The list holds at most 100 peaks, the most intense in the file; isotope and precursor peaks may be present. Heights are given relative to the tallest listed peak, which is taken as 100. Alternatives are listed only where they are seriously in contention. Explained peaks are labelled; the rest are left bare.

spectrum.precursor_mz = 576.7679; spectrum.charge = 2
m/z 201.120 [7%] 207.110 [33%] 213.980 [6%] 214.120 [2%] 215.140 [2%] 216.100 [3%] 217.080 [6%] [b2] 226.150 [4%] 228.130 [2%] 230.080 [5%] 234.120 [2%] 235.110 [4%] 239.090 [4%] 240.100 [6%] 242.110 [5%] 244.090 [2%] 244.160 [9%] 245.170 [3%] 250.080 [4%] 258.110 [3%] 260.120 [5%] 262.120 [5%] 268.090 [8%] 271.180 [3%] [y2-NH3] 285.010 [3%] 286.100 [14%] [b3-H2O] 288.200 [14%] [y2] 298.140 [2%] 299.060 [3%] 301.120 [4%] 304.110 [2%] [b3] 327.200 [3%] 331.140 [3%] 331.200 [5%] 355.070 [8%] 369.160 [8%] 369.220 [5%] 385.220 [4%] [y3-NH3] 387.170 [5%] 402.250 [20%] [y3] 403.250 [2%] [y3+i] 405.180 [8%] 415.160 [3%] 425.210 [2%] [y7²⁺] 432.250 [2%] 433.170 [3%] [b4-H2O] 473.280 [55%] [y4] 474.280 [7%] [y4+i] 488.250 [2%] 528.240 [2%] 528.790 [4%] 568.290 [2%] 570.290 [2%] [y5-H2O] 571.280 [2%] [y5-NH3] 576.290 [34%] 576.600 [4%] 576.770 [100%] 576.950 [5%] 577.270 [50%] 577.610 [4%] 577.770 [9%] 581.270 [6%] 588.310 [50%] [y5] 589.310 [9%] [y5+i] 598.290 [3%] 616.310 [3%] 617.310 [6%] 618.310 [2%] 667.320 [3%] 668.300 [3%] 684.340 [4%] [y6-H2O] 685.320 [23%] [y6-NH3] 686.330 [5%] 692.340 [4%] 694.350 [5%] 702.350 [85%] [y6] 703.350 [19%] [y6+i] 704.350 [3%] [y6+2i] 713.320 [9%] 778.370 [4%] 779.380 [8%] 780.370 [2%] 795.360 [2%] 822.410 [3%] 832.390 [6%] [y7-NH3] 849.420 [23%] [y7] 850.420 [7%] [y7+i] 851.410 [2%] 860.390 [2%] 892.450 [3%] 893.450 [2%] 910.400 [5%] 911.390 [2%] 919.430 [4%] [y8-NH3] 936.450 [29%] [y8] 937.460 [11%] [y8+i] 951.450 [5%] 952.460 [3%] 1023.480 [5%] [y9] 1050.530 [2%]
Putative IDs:
1. ESSFNDANLR (confidence 99%)
Modifications: none
Formula: C47H73N15O19
Cleavages seen: 8 of 9
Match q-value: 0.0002
Source protein: Cytochrome P450 2D3 (Cyp2d3, P12938)
Species: Rattus norvegicus
Observed mass: 1151.521 Da
Peptide ends: one end was not made by the enzyme
Residues the ladder does not order: L9-R10

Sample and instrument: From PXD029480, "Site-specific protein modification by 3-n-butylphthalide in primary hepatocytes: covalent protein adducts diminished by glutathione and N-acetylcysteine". Sample origin: Rattus norvegicus. Cleaved with trypsin. Instrument for these spectra: Q Exactive HF-X.